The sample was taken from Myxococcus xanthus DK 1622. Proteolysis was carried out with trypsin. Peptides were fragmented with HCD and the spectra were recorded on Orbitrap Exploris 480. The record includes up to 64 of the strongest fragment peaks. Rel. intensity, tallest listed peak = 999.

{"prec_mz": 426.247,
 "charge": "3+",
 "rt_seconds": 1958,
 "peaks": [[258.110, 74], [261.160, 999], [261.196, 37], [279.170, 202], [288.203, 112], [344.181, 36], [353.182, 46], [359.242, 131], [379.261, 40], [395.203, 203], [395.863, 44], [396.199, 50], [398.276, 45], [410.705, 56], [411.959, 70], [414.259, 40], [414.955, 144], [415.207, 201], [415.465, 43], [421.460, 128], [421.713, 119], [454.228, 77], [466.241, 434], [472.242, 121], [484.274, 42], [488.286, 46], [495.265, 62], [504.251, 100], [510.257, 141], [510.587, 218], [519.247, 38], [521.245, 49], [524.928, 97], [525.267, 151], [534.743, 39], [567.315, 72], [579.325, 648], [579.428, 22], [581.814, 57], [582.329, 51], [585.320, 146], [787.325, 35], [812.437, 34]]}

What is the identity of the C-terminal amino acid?
Arginine, i.e. R.

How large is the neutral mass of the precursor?
Subtract 1.00728 from the m/z and multiply the result by 3: 1275.719 Da.

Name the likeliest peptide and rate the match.
1. TIEQLILAGYR (firm, 99%)

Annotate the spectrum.
395.203	y3
466.241	y4
579.325	y5
344.181	b3
472.242	b4
585.320	b5
454.228	b4-H2O
567.315	b5-H2O
484.274	int. IEQL

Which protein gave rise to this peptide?
Transcription termination/antitermination protein NusA (nusA, Q1DAM8), residues 489 to 499.